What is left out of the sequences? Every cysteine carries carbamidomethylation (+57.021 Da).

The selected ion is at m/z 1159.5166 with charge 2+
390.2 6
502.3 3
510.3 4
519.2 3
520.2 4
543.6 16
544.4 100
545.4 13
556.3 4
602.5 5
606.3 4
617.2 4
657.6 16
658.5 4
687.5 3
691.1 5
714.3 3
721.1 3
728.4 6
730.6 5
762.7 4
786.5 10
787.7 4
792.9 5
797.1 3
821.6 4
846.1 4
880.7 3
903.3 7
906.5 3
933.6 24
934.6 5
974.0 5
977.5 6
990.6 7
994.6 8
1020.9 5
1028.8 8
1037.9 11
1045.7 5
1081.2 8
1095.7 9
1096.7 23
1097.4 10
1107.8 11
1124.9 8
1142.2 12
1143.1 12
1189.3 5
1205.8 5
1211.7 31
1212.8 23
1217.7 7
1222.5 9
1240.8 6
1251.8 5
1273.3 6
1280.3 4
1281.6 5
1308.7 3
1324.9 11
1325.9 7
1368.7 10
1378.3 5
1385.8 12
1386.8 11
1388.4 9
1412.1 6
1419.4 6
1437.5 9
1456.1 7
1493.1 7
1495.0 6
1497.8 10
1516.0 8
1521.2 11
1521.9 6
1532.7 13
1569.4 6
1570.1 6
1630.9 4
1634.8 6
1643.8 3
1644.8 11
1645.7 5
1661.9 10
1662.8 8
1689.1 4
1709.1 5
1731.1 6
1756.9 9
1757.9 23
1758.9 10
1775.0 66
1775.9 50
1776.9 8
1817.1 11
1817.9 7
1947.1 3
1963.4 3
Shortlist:
1. IMQESCNMLDYFEIPYEK[Label:13C(6)15N(2)] - 0.99
PTMs: a heavy SILAC label on K18
Share of listed intensity explained: 62%
Bond coverage: 10 of 17
From protein: N5-carboxyaminoimidazole ribonucleotide mutase (purE, A0A0H3K7Y1)
Protein's organism: Staphylococcus aureus
Residues whose order the peaks leave open: I1-M2, Q3-E4, S5-C6, N7-M8, P15-K18
Peak labels: b(4) 502.3; y(4) 544.4; y(4) iso1 545.4; y(5) 657.6; y(5) iso1 658.5; y(6) 786.5; y(6) iso1 787.7; y(7) 933.6; y(7) iso1 934.6; b(8)-NH3 977.5; b(8) 994.6; y(16)-H2O(2+) 1028.8; y(16)(2+) 1037.9; y(8) 1096.7; b(9) 1107.8; b(10)-NH3 1205.8; y(9) 1211.7; y(9) iso1 1212.8; b(10) 1222.5; y(10) 1324.9; y(10) iso1 1325.9; b(11)-NH3 1368.7; b(11) 1385.8; b(11) iso1 1386.8; b(12) 1532.7; y(12) 1570.1; b(13)-H2O 1643.8; b(13)-NH3 1644.8; b(13)-NH3 iso1 1645.7; b(13) 1661.9; b(13) iso1 1662.8; b(14)-H2O 1756.9; b(14)-NH3 1757.9; b(14)-NH3 iso1 1758.9; b(14) 1775.0; b(14) iso1 1775.9; y(14) 1817.1; y(14) iso1 1817.9

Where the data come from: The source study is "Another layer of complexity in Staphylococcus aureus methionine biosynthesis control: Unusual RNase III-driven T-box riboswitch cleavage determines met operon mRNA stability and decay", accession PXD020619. Sample: Staphylococcus aureus subsp. aureus str. Newman. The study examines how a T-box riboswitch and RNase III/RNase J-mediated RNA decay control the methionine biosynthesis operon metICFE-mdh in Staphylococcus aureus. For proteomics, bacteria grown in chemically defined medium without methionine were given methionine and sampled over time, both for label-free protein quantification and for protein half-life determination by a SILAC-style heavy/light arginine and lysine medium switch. Recorded for this sample: strain: Newman; material: cells; medium: chemically defined medium without methionine; treatment: methionine addition after methionine deprivation; dose: 10 mM methionine. The peptides come from proteins digested with trypsin. Fragment masses are of low resolution, good to about 0.5 m/z.